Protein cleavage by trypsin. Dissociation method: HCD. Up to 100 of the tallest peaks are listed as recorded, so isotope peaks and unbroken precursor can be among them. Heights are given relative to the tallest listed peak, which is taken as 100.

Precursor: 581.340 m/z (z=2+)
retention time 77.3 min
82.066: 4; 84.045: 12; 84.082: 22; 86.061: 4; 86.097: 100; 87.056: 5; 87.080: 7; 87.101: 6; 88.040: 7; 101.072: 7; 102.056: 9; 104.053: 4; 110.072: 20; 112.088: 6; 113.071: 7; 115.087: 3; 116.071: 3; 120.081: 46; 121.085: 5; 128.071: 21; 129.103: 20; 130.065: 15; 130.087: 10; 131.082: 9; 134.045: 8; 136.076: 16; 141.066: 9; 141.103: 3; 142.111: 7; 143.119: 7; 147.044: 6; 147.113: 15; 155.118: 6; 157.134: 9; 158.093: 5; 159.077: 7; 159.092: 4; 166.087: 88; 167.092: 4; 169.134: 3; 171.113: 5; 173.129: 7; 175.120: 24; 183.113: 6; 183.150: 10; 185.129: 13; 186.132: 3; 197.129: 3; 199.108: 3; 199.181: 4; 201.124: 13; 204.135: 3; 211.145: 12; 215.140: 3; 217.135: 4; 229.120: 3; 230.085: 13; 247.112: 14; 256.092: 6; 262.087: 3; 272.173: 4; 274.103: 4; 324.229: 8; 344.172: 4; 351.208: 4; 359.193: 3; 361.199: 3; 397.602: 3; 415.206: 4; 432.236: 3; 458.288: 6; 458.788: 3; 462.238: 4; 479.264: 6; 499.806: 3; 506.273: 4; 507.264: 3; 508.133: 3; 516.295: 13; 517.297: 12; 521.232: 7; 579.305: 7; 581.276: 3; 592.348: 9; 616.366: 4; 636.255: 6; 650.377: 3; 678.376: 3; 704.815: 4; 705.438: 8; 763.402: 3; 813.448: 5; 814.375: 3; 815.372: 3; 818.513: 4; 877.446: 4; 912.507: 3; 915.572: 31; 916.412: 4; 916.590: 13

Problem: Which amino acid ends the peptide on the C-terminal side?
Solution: Lysine [K].

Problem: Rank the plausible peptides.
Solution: VM(ox)PLIIQGFK
Confidence: secure

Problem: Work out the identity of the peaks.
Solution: 84.045 Q-NH3 immonium | 84.082 K-NH3 immonium | 86.097 L/I immonium | 87.101 L/I immonium M+1 | 101.072 Q immonium | 104.053 M immonium | 120.081 F immonium | 121.085 F immonium M+1 | 129.103 y1-H2O+ | 130.087 y1-NH3+ | 147.113 y1+ | 183.113 b2-CH4SO+ | 247.112 b2+ | 324.229 internal PLI | 344.172 b3+ | 351.208 y3+ | 458.288 y8++ | 458.788 y8++ M+1 | 462.238 y4-NH3+ | 479.264 y4+ | 592.348 y5+ | 705.438 y6+ | 818.513 y7+ | 915.572 y8+